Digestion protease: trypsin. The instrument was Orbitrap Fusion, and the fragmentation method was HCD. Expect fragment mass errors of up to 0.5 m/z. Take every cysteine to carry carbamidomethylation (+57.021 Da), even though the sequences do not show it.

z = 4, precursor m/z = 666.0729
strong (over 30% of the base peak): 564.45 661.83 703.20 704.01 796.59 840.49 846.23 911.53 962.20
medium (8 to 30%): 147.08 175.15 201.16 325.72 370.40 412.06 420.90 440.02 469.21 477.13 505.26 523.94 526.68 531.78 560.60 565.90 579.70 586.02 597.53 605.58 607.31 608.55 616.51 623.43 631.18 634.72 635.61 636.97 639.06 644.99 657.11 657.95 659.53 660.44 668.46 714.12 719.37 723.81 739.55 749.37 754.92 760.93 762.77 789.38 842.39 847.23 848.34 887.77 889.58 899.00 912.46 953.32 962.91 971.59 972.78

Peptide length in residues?
Its length is 24 residues.

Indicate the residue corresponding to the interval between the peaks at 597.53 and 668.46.
With a residue mass of 71.04, alanine (A) matches the gap of 70.93.

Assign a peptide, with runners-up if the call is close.
RLPETAATMVADHRFTDDETASAR (99%)

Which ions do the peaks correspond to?
y1+ at 175.15; b7++ at 370.40; b8++ at 420.90; y5+ at 505.26; y15+++ at 564.45; b5+ at 597.53; prec-H2O++++ at 661.83; b6+ at 668.46; y12++ at 703.20; b7+ at 739.55; y7+ at 749.37; y13++ at 760.93; y14++ at 796.59; b8+ at 840.49; y15++ at 846.23; y16++ at 911.53; y17++ at 962.20; b9+ at 971.59

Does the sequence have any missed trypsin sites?
2 missed: after R1 and R14.

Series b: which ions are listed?
b5, b6, b7, b8 and b9.

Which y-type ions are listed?
y1, y5, y7, y12, y13, y14, y15, y16 and y17.

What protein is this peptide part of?
Cupin type-2 domain-containing protein (TK0001_5773, A0A2N9AYC3), residues 20 to 43; it is shared, with other genes numbering 1.